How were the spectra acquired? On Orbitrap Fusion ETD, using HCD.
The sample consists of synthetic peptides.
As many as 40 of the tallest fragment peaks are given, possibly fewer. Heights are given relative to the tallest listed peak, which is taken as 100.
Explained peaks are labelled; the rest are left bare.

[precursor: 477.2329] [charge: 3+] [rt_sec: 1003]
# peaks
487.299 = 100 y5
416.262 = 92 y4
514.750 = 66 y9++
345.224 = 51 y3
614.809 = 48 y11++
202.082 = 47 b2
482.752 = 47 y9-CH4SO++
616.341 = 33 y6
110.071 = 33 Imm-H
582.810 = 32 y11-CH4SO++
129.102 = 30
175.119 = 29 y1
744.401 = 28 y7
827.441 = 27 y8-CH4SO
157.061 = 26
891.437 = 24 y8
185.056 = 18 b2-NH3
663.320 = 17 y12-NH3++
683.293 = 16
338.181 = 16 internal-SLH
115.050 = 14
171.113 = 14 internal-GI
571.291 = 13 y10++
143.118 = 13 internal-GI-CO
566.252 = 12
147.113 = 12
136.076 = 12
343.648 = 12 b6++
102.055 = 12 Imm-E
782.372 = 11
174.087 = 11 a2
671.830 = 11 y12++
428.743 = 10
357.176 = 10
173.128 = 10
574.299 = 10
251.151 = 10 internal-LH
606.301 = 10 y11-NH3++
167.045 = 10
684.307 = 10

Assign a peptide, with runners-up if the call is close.
SNSLHM[Oxidation]QEAAGIR (0.99)